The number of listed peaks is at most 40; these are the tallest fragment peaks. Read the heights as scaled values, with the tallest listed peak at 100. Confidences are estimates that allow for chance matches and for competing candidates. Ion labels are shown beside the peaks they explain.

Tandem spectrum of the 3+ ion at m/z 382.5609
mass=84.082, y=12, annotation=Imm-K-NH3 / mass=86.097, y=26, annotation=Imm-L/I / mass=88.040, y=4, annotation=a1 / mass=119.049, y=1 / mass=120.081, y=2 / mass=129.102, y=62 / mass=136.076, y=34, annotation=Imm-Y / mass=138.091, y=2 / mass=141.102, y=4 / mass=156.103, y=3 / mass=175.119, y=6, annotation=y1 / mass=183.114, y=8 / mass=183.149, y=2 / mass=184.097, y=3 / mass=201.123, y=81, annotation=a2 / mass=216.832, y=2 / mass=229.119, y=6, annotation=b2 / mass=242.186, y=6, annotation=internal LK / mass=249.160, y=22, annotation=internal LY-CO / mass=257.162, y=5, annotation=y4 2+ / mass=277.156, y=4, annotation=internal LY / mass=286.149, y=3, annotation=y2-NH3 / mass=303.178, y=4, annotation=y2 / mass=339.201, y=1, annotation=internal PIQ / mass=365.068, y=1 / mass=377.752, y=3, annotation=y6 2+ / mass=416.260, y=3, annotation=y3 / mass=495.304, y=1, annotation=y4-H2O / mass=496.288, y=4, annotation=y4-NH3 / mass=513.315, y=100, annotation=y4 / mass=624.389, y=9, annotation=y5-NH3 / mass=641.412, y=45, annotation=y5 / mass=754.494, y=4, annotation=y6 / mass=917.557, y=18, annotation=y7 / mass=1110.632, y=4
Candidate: DLYLKPIQR 99%
PTMs: none | Calculated mass: 1144.6604 Da | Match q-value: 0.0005 | Species: Homo sapiens | Measured neutral mass: 1144.661 Da | Stretches of unproven order: D1-L2

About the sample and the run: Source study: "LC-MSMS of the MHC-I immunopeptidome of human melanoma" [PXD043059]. The sample is from Homo sapiens. The sample: extract: MHC class I immunoprecipitated peptides. Digestion protocol: none (no protease). Acquired on orbitrap.